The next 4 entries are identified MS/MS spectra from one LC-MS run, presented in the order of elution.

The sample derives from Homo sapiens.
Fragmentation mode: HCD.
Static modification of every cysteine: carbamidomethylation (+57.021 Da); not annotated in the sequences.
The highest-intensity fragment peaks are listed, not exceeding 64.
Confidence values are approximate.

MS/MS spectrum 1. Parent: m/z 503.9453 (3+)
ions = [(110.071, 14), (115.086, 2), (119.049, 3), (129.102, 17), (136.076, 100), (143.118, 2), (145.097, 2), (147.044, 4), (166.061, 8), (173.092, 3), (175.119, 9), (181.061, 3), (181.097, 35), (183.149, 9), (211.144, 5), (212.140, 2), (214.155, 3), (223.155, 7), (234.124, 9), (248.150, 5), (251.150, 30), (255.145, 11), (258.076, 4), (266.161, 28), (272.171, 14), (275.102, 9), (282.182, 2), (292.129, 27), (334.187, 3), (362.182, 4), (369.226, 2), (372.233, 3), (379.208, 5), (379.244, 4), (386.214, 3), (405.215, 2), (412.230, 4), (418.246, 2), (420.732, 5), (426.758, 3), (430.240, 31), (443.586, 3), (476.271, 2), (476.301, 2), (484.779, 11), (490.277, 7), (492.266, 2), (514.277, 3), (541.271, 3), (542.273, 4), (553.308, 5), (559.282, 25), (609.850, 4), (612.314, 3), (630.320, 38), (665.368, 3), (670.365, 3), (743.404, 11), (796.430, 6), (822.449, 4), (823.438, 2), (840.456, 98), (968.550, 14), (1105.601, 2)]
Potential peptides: {"YQLHKPLAEGTPR": "99%"}
Protein match: DNA-binding protein Ikaros (IKZF1, Q13422); Observed mass: 1508.814 Da
Fragment matches: immonium H (110.07) | immonium Y (136.08) | y1 (175.12) | int(PL-CO) (183.15) | int(PL) (211.14) | int(LH-CO) (223.16) | int(LH) (251.15) | y2-NH3 (255.15) | int(HK) (266.16) | y2 (272.17) | b2-NH3 (275.10) | int(PLA) (282.18) | b2 (292.13) | int(QLH) (379.21) | int(LHK) (379.24) | b3 (405.22) | y4-H2O (412.23) | y8 2+ (420.73) | y4 (430.24) | b8 2+ (476.27) | int(LHKP) (476.30) | y9 2+ (484.78) | a4 (514.28) | y5-H2O (541.27) | b4 (542.27) | y10 2+ (553.31) | y5 (559.28) | y11 2+ (609.85) | y6-H2O (612.31) | y6 (630.32) | y12-NH3 2+ (665.37) | b5 (670.37) | y7 (743.40) | y8-H2O (822.45) | y8 (840.46) | y9 (968.55) | y10 (1105.60)

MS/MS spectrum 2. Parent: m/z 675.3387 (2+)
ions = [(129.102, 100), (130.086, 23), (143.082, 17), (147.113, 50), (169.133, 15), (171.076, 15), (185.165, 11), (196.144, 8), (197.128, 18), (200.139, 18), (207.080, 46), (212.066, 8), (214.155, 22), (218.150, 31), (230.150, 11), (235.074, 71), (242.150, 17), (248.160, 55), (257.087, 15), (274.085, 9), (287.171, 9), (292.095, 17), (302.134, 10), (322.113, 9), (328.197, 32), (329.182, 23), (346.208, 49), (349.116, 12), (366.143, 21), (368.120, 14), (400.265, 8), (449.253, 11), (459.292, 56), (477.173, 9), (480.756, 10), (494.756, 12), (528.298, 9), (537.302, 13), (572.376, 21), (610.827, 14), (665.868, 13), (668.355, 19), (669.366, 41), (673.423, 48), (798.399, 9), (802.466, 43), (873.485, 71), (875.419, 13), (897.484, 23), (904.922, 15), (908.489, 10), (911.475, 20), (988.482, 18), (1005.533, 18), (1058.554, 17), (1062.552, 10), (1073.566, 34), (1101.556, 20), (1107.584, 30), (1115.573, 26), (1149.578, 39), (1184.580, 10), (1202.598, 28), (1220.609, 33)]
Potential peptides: {"M[+15.9949]SGGQAETLLQAK": "99%"}
Protein match: Tyrosine-protein phosphatase non-receptor type 6 (PTPN6, P29350); Observed mass: 1348.663 Da
Fragment matches: y1-H2O (129.10) | y1-NH3 (130.09) | y1 (147.11) | b2-CH4SO (171.08) | y2-H2O (200.14) | a2 (207.08) | y2 (218.15) | b2 (235.07) | b3-H2O (274.09) | b3 (292.10) | int(AET) (302.13) | y3-H2O (328.20) | y3-NH3 (329.18) | y3 (346.21) | b4 (349.12) | y4 (459.29) | b5 (477.17) | y5 (572.38) | y6 (673.42) | y7 (802.47)

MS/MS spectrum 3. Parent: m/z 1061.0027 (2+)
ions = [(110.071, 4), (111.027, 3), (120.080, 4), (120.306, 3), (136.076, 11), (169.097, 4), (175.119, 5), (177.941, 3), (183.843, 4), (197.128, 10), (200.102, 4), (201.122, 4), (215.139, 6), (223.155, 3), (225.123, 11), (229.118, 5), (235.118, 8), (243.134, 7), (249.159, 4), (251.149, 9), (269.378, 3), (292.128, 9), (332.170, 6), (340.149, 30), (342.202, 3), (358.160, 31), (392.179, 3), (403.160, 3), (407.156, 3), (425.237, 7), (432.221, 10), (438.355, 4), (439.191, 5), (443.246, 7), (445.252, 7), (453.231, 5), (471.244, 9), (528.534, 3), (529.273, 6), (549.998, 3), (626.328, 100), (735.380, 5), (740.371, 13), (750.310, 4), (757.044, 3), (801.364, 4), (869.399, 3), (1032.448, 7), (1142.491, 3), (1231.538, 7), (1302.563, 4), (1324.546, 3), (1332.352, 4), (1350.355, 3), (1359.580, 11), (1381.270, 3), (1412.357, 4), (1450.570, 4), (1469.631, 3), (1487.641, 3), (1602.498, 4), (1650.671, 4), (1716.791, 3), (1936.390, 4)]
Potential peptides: {"EIDLYQGAAQYENPPHIY": "90%"}
Protein match: Unconventional myosin-If (MYO1F, O00160); Observed mass: 2119.991 Da
Fragment matches: immonium H (110.07) | immonium Y (136.08) | int(AQ) (200.10) | int(ID-CO) (201.12) | a2 (215.14) | int(HI-CO) (223.16) | b2-H2O (225.12) | int(ID) (229.12) | int(PH) (235.12) | b2 (243.13) | int(HI) (251.15) | int(YQ) (292.13) | int(PPH) (332.17) | b3-H2O (340.15) | int(IDL) (342.20) | b3 (358.16) | int(DLY) (392.18) | int(YEN) (407.16) | y3 (432.22) | a4 (443.25) | int(PPHI) (445.25) | b4-H2O (453.23) | b4 (471.24) | y4 (529.27) | y5 (626.33) | y6 (740.37)

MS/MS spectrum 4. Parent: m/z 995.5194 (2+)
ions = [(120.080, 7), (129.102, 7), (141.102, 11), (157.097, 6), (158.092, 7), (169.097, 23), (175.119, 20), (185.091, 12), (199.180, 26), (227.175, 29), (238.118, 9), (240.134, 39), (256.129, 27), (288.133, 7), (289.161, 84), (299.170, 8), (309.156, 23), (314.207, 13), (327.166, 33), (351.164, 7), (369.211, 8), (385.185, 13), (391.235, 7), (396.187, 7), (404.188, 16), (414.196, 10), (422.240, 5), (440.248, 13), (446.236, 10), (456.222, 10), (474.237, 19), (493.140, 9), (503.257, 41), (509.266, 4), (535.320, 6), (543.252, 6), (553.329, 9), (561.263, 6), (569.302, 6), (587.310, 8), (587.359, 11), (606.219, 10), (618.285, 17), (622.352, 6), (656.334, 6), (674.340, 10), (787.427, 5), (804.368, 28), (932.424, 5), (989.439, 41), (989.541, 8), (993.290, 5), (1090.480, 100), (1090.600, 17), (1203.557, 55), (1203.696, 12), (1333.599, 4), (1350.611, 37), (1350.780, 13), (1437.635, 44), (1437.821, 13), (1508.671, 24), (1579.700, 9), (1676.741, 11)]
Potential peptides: {"LLSPAASFITGQSVDVDGGR": "90%"}
Protein match: Peroxisomal trans-2-enoyl-CoA reductase (PECR, Q9BY49); Observed mass: 1989.024 Da
Fragment matches: immonium F (120.08) | y1-NH3 (158.09) | y1 (175.12) | a2 (199.18) | b2 (227.18) | int(SPA-H2O) (238.12) | int(PAA) (240.13) | int(SPA) (256.13) | y3 (289.16) | b3 (314.21) | int(SPAA) (327.17) | int(LSPA) (369.21) | y4 (404.19) | int(PAASF) (474.24) | y5 (503.26) | b6-H2O (535.32) | b6 (553.33) | y6 (618.29) | b7-H2O (622.35) | b8 (787.43)